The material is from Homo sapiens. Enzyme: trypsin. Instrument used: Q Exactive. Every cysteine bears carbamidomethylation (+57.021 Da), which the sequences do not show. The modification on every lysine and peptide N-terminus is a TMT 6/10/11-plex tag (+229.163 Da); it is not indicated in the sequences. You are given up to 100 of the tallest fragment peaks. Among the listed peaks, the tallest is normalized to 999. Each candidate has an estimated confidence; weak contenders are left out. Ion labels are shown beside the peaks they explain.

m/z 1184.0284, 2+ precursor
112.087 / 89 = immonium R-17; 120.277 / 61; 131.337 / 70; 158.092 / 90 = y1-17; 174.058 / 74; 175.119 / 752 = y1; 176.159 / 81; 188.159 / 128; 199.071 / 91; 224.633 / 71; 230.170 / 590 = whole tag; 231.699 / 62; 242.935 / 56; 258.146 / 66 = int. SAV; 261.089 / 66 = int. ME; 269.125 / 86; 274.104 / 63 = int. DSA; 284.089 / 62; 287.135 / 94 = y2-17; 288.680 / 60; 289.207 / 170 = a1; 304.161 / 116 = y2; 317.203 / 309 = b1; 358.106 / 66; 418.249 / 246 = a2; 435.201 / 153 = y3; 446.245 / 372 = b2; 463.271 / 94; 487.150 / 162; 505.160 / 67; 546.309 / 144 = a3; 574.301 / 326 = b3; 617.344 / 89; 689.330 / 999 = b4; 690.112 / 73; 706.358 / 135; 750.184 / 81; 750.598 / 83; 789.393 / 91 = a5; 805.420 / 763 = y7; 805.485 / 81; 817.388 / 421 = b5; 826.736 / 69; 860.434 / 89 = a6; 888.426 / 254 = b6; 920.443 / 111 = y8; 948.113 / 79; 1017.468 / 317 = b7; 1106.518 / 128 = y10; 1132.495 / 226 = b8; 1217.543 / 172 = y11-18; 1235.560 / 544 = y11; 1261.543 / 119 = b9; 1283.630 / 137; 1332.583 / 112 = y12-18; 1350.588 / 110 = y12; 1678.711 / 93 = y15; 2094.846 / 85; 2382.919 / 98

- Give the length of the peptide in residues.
  A total of 19 residues.

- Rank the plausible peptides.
  1) SEQDQAEN(deam)EGEDSAVLMER (99%)

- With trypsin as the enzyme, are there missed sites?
  Missed sites: 0.

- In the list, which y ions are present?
  y1, y2, y3, y7, y8, y10, y11, y12 and y15.

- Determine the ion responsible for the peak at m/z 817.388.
  m/z 817.388 is b5: the first 5 residues (SEQDQ), charge 1+.